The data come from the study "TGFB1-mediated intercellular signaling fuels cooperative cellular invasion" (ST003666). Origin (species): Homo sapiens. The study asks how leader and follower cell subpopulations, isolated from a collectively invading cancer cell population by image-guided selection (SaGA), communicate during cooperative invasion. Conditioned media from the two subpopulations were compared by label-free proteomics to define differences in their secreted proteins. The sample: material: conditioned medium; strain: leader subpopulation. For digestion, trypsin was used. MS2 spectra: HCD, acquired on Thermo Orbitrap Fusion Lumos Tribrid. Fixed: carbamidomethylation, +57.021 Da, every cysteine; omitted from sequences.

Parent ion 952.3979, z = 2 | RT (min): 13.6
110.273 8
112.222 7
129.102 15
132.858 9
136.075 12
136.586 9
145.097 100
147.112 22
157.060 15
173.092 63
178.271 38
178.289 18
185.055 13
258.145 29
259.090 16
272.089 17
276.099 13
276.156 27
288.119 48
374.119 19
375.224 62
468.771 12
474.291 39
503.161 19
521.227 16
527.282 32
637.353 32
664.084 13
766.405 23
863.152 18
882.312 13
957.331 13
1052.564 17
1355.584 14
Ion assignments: 147.112 -> y1; 276.156 -> y2; 375.224 -> y3; 474.291 -> y4; 637.353 -> y5; 766.405 -> y6; 1355.584 -> y11; 173.092 -> b2; 288.119 -> b3; 129.102 -> y1-H2O; 258.145 -> y2-H2O; 145.097 -> a2; 259.090 -> int EE; 374.119 -> int EDE; 503.161 -> int EDEE; 521.227 -> int EEYV; 136.075 -> immonium Y
Call: TADSSSSEDEEEYVVEK (prob. 99%)
Modifications: none
Chemical formula: C77H118N18O38
Taxon: Homo sapiens
Observed mass: 1902.781 Da
Residues the ladder does not order: T1-A2, S7-E11